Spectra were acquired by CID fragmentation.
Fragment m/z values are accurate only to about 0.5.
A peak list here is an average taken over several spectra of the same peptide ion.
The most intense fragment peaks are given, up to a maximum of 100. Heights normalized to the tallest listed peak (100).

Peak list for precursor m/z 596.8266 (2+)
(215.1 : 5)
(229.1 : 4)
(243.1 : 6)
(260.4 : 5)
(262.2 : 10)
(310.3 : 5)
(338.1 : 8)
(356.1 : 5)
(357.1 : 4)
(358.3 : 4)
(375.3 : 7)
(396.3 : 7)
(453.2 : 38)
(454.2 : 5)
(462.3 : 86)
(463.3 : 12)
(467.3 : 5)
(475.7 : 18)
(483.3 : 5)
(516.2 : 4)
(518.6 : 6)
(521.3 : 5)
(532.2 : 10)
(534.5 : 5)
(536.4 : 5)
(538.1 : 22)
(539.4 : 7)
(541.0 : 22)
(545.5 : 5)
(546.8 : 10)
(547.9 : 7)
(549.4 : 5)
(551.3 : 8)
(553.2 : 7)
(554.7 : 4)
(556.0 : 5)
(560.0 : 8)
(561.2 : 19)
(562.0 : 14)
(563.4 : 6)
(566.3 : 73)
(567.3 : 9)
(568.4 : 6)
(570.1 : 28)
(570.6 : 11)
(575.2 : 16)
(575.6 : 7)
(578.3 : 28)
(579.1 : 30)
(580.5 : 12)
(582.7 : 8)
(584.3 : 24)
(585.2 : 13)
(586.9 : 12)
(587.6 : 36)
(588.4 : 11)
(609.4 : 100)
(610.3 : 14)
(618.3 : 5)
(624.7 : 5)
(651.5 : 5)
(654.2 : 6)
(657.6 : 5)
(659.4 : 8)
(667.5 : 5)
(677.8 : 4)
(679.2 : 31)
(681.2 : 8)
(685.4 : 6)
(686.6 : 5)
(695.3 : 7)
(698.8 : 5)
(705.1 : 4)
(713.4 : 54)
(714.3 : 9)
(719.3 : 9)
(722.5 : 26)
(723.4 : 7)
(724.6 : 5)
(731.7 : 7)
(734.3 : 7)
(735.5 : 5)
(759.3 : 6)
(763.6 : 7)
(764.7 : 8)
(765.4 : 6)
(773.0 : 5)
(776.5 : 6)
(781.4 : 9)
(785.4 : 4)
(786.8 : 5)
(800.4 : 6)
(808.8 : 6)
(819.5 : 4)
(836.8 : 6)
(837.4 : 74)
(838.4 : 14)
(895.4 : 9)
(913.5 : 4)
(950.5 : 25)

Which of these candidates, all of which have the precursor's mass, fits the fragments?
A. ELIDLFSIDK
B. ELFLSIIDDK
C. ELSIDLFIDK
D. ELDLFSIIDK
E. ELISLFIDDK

Best fit: A
The b and y ions that match come to 13 for A, 5 for B, 6 for C, 11 for D and 9 for E.

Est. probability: 99%
Ion assignments:
215.1,a2
243.1,b2
262.2,y2
375.3,y3
453.2,b4-H2O
454.2,b4-H2O iso1
462.3,y4
463.3,y4 iso1
475.7,y8++
566.3,b5-H2O
567.3,b5-H2O iso1
584.3,b5
587.6,parent-H2O++
609.4,y5
610.3,y5 iso1
713.4,b6-H2O
714.3,b6-H2O iso1
722.5,y6
723.4,y6 iso1
800.4,b7-H2O
819.5,y7-H2O
837.4,y7
838.4,y7 iso1
913.5,b8-H2O
950.5,y8